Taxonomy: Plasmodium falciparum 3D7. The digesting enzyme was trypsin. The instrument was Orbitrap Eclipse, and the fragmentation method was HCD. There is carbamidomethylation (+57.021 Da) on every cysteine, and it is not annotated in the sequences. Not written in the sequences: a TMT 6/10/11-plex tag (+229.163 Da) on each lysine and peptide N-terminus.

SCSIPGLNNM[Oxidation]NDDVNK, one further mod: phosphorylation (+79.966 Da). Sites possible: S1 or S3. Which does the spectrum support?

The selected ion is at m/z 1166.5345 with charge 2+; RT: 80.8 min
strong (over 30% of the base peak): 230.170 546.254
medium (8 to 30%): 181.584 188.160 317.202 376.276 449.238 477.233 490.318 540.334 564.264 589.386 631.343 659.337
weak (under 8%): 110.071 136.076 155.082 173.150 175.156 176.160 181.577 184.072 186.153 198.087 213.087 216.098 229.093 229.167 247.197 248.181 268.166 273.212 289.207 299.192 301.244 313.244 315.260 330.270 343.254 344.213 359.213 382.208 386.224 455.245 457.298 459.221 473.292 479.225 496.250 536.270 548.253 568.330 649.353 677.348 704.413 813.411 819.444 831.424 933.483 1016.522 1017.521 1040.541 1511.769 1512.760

Take b1 at 317.202 and b2 at 477.233: this evidence fits S3 and not S1. With the modification at S3, the peptide reads SCS[Phospho]IPGLNNM[Oxidation]NDDVNK.

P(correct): 0.99
Marked peaks:
- 230.170: tag ion
- 268.166: internal-IPG
- 289.207: a1
- 317.202: b1
- 376.276: y1
- 382.208: internal-PGLN
- 449.238: a2
- 459.221: b2-H2O
- 473.292: y2-NH3
- 477.233: b2
- 490.318: y2
- 496.250: internal-PGLNN
- 546.254: b3-H3PO4
- 589.386: y3
- 659.337: b4-H3PO4
- 704.413: y4
- 813.411: b6-H3PO4
- 819.444: y5
- 933.483: y6
- 1016.522: y7-CH4SO
- 1017.521: y7-CH4SO 13C
- 1040.541: b8-H3PO4
- 1511.769: y12-CH4SO
- 1512.760: y12-CH4SO 13C